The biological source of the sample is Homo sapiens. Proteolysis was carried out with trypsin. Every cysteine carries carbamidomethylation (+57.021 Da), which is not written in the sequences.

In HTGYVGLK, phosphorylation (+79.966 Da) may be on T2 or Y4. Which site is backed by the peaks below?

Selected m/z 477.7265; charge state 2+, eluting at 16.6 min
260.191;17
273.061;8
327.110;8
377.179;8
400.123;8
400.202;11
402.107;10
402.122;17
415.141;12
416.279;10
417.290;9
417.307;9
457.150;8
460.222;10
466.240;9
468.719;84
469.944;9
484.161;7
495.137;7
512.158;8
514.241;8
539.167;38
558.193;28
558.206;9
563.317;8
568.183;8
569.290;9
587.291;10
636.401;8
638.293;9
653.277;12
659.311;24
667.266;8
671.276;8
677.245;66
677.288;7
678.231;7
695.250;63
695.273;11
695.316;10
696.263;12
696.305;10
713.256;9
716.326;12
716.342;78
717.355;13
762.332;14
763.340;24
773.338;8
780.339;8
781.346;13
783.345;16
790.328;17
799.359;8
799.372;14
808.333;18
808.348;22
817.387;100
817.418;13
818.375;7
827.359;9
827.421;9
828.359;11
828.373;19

Y4 is the site: HTGY[+79.9663]VGLK. It is Y4, and not T2, that fits y5 at 659.311 and y6 at 716.342.

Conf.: 0.99
Fragment matches:
m/z 817.387: y7
m/z 468.719: prec-H2O^2
m/z 716.342: y6
m/z 677.245: b6-H2O
m/z 695.250: b6
m/z 539.167: b4
m/z 659.311: y5
m/z 808.333: b7
m/z 260.191: y2
m/z 790.328: b7-H2O
m/z 799.372: y7-H2O
m/z 416.279: y4
m/z 400.123: internal-GY[+79.9663]V
m/z 780.339: a7